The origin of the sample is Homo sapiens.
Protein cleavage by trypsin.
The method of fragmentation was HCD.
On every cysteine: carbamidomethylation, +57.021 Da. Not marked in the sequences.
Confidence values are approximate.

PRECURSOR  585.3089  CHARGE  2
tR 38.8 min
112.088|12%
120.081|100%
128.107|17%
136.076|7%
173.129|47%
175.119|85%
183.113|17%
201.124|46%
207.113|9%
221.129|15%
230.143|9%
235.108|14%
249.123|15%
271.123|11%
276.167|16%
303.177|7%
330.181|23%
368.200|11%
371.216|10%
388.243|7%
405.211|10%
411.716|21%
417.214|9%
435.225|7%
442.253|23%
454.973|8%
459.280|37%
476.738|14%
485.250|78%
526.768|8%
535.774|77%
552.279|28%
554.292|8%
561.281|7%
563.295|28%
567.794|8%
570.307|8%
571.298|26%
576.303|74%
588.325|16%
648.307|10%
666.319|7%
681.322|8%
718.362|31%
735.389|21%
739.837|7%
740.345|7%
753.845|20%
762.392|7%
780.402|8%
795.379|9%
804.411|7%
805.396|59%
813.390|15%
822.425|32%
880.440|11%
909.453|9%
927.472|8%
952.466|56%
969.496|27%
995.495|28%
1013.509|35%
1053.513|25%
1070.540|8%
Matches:
1. VTFSFEAGRR, probability 0.99
Modifications: none; Formula: C52H80N16O15; Monoisotopic mass: 1168.5989 Da; Precursor mass error: +3.7 ppm; Protein: Docking protein 2 (DOK2, O60496); Position in protein: 207-216; Organism: Homo sapiens; Neutral mass: 1168.603 Da; Order taken from the database: G8-R9
Labelled peaks: 112.088: imm R-NH3; 120.081: imm F; 173.129: a2; 175.119: y1; 183.113: b2-H2O; 201.124: b2; 207.113: internal FS-CO; 221.129: internal TF-CO; 235.108: internal FS; 249.123: internal TF; 330.181: b3-H2O; 368.200: y6++; 371.216: y3-NH3; 388.243: y3; 411.716: y7++; 417.214: b4-H2O; 435.225: b4; 442.253: y4-NH3; 459.280: y4; 476.738: y8-NH3++; 485.250: y8++; 526.768: y9-H2O++; 535.774: y9++; 570.307: y5-H2O; 571.298: y5-NH3; 576.303: precursor-H2O++; 588.325: y5; 718.362: y6-NH3; 735.389: y6; 804.411: y7-H2O; 805.396: y7-NH3; 822.425: y7; 952.466: y8-NH3; 969.496: y8; 995.495: b9; 1053.513: y9-NH3; 1070.540: y9